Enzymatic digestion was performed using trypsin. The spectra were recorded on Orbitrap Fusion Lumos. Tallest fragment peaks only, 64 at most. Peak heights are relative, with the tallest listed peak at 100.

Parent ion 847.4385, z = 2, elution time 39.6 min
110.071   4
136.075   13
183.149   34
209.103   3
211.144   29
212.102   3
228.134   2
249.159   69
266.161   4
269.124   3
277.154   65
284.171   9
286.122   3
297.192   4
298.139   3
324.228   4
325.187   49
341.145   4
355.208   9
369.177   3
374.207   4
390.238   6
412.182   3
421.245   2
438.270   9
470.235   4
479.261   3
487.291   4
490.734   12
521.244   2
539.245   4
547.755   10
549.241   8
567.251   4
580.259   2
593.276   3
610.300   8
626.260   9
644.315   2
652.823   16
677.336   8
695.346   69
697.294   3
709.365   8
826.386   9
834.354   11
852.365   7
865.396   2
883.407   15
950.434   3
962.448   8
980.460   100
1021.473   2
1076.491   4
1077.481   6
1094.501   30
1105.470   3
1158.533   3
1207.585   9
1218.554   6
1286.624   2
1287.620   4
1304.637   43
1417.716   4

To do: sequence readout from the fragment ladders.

The precursor sits at m/z 847.4385 with charge 2+, so the neutral mass is 1692.862 Da.

y series | from C-terminus | start H2O + H+ (19.018):
y2 284.171: +265.153 = a gap that fits H + K (order open)
y3 355.208: +71.037 = A
y4 470.235: +115.027 = D
y6 695.346: +225.111 = a gap that fits P + Q (order open)
y7 826.386: +131.040 = M
y8 883.407: +57.021 = G
y9 980.460: +97.053 = P
y10 1094.501: +114.041 = N
y11 1207.585: +113.084 = L/I
y12 1304.637: +97.052 = P
y13 1417.716: +113.079 = L/I
Going from the last y ion to the whole peptide (MH+): 276.15 = a gap that fits L/I + Y (order open)

The b-ion series, read from the N-terminus, with a start of 1.007 (one proton):
b2 277.154: +276.147 = a gap that fits L/I + Y (order open)
b3 390.238: +113.084 = L/I
b4 487.291: +97.053 = P

Together the steps give <276.147>LPLNPGM<225.111>DA<265.153>, with each open stretch written as its mass. Read L as L or I.

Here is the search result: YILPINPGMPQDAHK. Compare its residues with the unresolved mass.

- YI: calculated 276.147, observed 276.147
- PQ: calculated 225.111, observed 225.111
- HK: calculated 265.154, observed 265.153
Total: 1692.866 Da calculated, 1692.862 Da from the precursor.

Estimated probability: 0.99
Ion assignments: y9 980.460, a2 249.159, y6 695.346, b2 277.154, PIN internal 325.187, y12 1304.637, LP-CO internal 183.149, y10 1094.501, LP internal 211.144, y12++ 652.823, y8 883.407, imm Y 136.075, y9++ 490.734, y10++ 547.755, y2 284.171, LPIN internal 438.270, y7 826.386, y11 1207.585, y3 355.208, PGMPQD internal 626.260, PQDAH internal 549.241, y13++ 709.365, y6-H2O 677.336, y9-H2O 962.448, PINPGM internal 610.300, y10-NH3 1077.481, b3 390.238, y4 470.235, b4 487.291, ILP internal 324.228, y2-H2O 266.161, PQD internal 341.145, y13 1417.716, y10-H2O 1076.491, y10-NH3++ 539.245, y12-NH3 1287.620, imm H 110.071, NPG internal 269.124, AH internal 209.103, PGM internal 286.122, PQDA internal 412.182, PINPG internal 479.261, NP internal 212.102, y12-NH3++ 644.315, y12-H2O 1286.624, IN internal 228.134, y8-H2O 865.396